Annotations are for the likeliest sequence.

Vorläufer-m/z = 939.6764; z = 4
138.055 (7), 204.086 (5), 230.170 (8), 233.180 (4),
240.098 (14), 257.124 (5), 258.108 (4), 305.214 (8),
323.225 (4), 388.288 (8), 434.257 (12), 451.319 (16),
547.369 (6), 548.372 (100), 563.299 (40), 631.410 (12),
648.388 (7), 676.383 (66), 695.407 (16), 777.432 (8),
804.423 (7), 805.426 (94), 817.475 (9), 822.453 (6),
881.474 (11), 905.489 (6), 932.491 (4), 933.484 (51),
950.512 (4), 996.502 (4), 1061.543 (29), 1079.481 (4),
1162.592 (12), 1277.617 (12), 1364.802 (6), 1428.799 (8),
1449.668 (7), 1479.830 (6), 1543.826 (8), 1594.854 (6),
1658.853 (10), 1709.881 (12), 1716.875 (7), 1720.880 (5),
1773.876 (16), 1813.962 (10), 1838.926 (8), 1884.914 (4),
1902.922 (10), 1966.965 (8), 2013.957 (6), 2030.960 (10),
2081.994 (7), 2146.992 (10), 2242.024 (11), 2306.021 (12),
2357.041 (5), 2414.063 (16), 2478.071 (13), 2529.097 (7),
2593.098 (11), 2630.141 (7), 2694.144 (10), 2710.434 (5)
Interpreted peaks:
| m/z | ion |
|---|---|
| 240.098 | int EQ-H2O |
| 257.124 | int QQ |
| 258.108 | int EQ |
| 305.214 | intact tag |
| 434.257 | b1 |
| 451.319 | y1 |
| 548.372 | y2 |
| 563.299 | b2 |
| 631.410 | y3-CH4SO |
| 648.388 | a3 |
| 676.383 | b3 |
| 695.407 | y3 |
| 777.432 | a4 |
| 805.426 | b4 |
| 817.475 | y5-CH4SO |
| 881.474 | y5 |
| 905.489 | a5 |
| 933.484 | b5 |
| 996.502 | y6 |
| 1061.543 | b6 |
| 1162.592 | b7 |
| 1277.617 | b8 |
| 1364.802 | y7-CH4SO |
| 1428.799 | y7 |
| 1449.668 | b10 |
| 1479.830 | y8-CH4SO |
| 1543.826 | y8 |
| 1594.854 | y9-CH4SO |
| 1658.853 | y9 |
| 1709.881 | y10-CH4SO |
| 1773.876 | y10 |
| 1838.926 | y11-CH4SO |
| 1884.914 | y11-H2O |
| 1902.922 | y11 |
| 2013.957 | y12-H2O |
| 2146.992 | y13 |
Possible sequences:
#1 [TMTpro]-EELEQQTDGDC[Carbamidomethyl]DEEDDDK[TMTpro]DGEM[Oxidation]PK[TMTpro]	very high
Elemental formula: C133[13C]21H242N32[15N]6O65S2
Share of listed intensity explained: 76%
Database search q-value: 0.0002
Order taken from the database: G9-D10, D12-E13, G20-E21

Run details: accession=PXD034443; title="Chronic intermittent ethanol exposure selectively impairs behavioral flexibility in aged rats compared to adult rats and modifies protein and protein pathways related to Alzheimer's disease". This one is from Rattus norvegicus. Sample conditions: material: hippocampus; time: aged (70 weeks old at start); tmt mix: ethanol gavage and water gavage rats; fraction: 23. Peptides were produced with trypsin as the protease. Run on Q Exactive HF.